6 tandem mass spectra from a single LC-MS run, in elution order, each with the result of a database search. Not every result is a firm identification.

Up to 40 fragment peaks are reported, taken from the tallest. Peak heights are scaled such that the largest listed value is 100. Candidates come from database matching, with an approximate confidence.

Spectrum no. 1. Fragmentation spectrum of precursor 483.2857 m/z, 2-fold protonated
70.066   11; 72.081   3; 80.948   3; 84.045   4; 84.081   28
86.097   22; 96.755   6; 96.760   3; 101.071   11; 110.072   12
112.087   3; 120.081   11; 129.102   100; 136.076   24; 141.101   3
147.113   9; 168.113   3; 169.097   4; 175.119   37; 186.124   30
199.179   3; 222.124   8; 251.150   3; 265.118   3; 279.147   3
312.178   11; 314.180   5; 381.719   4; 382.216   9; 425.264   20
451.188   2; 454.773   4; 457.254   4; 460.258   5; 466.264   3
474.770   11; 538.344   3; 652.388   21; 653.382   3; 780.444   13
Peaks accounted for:
175.12  y1
312.18  y2
425.26  y3
538.34  y4
652.39  y5
780.44  y6
454.77  y7(2+)
186.12  b2
314.18  b3
382.22  y6-17(2+)
168.11  b2-18
169.10  b2-17
474.77  parent-17(2+)
251.15  int. LH
84.05  immonium Q-17
84.08  immonium K-17
86.10  immonium L/I
101.07  immonium Q
110.07  immonium H
112.09  immonium R-17
Putative peptide: GKQNILHR [very high, 99%]
Error: +0.2 ppm
Bonds covered: 7 of 7
Measured neutral mass: 964.557 Da
Order not shown by the fragments: none

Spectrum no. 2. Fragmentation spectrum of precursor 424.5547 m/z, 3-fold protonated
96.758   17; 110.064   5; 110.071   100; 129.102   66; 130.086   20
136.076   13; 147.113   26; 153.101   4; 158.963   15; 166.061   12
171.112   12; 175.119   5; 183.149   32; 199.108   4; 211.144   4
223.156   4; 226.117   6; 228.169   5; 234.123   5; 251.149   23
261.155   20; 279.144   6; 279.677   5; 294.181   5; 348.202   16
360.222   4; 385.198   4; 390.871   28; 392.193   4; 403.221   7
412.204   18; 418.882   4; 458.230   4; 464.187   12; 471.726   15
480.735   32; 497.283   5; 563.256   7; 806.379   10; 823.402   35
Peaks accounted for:
147.11  y1
261.16  y2
360.22  y3
497.28  y4
823.40  y7
412.20  y7(2+)
480.74  y8(2+)
390.87  y10(3+)
199.11  b2
129.10  y1-18
130.09  y1-17
806.38  y7-17
471.73  y8-18(2+)
294.18  b3-18
171.11  a2
418.88  parent-17(3+)
183.15  int. PI-28
211.14  int. PI
223.16  int. IH-28
251.15  int. IH
348.20  int. PIH
464.19  int. HPND
563.26  int. PNDHV
110.07  immonium H
Putative peptide: TPIHPNDHVNK [very high, 99%]
Error: +0.3 ppm
Bonds covered: 8 of 10
Measured neutral mass: 1270.642 Da
Order not shown by the fragments: P5-D7

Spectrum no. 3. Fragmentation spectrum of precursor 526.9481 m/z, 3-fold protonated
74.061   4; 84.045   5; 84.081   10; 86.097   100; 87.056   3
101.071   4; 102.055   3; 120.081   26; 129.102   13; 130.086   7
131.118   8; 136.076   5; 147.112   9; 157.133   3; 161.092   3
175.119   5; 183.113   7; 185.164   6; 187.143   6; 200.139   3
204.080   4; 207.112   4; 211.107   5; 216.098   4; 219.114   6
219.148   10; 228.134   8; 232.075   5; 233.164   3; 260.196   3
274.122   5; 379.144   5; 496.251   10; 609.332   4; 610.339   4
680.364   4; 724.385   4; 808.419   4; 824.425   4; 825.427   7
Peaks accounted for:
147.11  y1
74.06  y1(2+)
260.20  y2
274.12  b2
129.10  y1-18
130.09  y1-17
609.33  y11-17(2+)
724.39  y13-18(2+)
204.08  int. C(cam)A-28
219.11  int. AF
232.08  int. C(cam)A
379.14  int. C(cam)AF
84.05  immonium E-18
84.08  immonium K-17
86.10  immonium L/I
87.06  immonium N
102.06  immonium E
120.08  immonium F
Putative peptide: IC(cam)AFLANKENSALK [low, 60%]
Measured neutral mass: 1577.822 Da

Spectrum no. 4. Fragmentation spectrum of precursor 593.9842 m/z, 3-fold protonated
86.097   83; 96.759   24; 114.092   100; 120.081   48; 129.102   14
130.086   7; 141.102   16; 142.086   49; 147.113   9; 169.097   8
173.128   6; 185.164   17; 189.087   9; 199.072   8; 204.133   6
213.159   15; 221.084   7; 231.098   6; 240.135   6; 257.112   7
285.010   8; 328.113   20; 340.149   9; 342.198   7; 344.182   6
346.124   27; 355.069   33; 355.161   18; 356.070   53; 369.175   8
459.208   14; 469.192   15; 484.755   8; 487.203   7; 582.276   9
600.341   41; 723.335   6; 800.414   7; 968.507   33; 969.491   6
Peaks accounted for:
147.11  y1
600.34  y5
800.41  y7
968.51  y9
484.76  y9(2+)
142.09  b1
257.11  b2
487.20  b4
129.10  y1-18
130.09  y1-17
340.15  b3-18
469.19  b4-18
582.28  b5-18
114.09  a1
459.21  a4
141.10  int. PA-28
169.10  int. PA
185.16  int. IV-28
213.16  int. IV
231.10  int. TE
240.14  int. PAA
328.11  int. DTE-18
344.18  int. TEI
346.12  int. DTE
355.16  int. EPQ
369.18  int. PAAE
86.10  immonium L/I
Putative peptide: (ac)-VDTEIVLPAAEPQEVK [high, 90%]
Error: +0.3 ppm
Bonds covered: 7 of 15
Measured neutral mass: 1778.931 Da
Order not shown by the fragments: T3-E4, I5-L7, P8-A9, A10-E11, P12-V15

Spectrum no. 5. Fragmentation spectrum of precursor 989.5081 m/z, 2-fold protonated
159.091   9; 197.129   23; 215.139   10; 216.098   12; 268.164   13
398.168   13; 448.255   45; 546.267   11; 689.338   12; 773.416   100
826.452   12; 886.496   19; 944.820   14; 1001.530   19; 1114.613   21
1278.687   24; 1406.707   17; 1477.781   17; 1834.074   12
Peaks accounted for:
448.26  y4
773.42  y7
886.50  y8
1001.53  y9
1114.61  y10
1406.71  y12
215.14  b2
197.13  b2-18
268.16  b3-18
216.10  int. SQ
Putative peptide: LTASQAEYLDIPVEGPFK [high, 90%]
Error: -4.0 ppm
Bonds covered: 7 of 17
Measured neutral mass: 1977.002 Da
Order not shown by the fragments: L1-T2, A3-A6, E7-Y8, P12-E14, G15-K18

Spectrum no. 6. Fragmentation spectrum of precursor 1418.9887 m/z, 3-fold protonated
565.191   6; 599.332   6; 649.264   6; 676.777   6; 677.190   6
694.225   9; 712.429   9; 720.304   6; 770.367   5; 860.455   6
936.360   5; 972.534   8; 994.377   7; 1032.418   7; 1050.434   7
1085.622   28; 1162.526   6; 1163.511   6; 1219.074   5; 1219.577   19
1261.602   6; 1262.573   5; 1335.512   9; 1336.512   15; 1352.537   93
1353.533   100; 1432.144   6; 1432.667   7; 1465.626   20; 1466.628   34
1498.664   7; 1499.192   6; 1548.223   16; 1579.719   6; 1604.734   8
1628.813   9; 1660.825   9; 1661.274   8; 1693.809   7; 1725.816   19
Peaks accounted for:
649.26  y5
720.30  y6
994.38  y8
1352.54  y11
676.78  y11(2+)
1465.63  y12
1219.07  y20(2+)
565.19  b5
694.23  b6
936.36  b8
1162.53  b10
1261.60  b11
1335.51  y11-17
1032.42  b9-17
1336.51  y11-17 iso1
1353.53  y11 iso1
1466.63  y12 iso1
Putative peptide: NYDGDEIELLVDQGAADPYLKDELLLPNFC(cam)NAC(cam)NNNK [high, 90%]
Error: -1.9 ppm
Bonds covered: 11 of 36
Measured neutral mass: 4253.944 Da
Order not shown by the fragments: N1-D5, I7-E8, D12-D17, P18-L25, P27-F29, C30-N31, C33-K37

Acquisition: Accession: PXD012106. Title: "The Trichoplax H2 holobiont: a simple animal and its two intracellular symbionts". The sample was taken from Trichoplax sp. H2. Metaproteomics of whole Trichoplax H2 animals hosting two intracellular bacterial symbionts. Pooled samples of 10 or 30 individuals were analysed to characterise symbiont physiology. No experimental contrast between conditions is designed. Conditions of this sample: material: whole animals. The peptides result from digestion with trypsin. Fragment spectra were generated by HCD and measured on Q Exactive.